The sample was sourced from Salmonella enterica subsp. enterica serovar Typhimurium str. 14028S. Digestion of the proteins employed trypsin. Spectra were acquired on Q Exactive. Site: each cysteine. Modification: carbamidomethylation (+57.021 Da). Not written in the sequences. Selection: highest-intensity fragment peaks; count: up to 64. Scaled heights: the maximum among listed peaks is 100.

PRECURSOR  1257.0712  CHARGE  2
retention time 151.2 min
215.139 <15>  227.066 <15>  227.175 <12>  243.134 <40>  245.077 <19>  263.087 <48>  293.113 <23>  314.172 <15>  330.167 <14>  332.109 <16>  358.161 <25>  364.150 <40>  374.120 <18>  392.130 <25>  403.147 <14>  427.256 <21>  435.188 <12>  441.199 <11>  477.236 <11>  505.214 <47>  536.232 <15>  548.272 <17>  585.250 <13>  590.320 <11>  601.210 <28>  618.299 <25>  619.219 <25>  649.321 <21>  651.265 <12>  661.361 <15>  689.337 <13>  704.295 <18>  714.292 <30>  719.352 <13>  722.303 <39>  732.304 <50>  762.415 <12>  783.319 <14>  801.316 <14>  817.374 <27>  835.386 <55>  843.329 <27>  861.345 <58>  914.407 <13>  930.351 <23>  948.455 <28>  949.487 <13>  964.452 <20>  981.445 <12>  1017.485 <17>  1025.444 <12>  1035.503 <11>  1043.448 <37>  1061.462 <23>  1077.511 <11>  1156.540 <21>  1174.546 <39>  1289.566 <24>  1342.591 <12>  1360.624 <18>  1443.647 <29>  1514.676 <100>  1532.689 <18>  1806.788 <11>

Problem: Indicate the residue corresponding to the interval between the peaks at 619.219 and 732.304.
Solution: The residue mass of leucine or isoleucine (L/I) is 113.084, which matches the gap of 113.085.

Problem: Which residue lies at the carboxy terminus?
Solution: The residue is glutamate (E).

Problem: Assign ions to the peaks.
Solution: b15-H2O (1514.676) | b8 (861.345) | b7 (732.304) | y2 (263.087) | y4 (505.214) | internal-EL (243.134) | internal-AYE (364.150) | b11 (1174.546) | b10-H2O (1043.448) | b7-H2O (714.292) | b14-H2O (1443.647) | b6-H2O (601.210) | b8-H2O (843.329) | y5 (618.299) | b6 (619.219) | y3 (392.130) | internal-LED (358.161) | b12 (1289.566) | internal-YE (293.113) | b10 (1061.462) | b11-H2O (1156.540) | internal-EALL (427.256) | y2-H2O (245.077) | y3-H2O (374.120) | b15 (1532.689) | internal-SDE (332.109) | internal-EAL (314.172) | internal-EL-CO (215.139) | internal-SEL (330.167) | b4 (403.147) | y6 (689.337) | y8 (981.445) | internal-AYEA (435.188) | b13-H2O (1342.591) | internal-LL (227.175) | b17-H2O (1806.788) | internal-YEAL (477.236)

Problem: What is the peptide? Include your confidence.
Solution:
1. ASDESELESLLDATAYEALLEDE (0.99)

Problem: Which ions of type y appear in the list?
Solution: y2, y3, y4, y5, y6 and y8.

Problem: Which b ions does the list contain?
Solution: b4, b6, b7, b8, b10, b11, b12 and b15.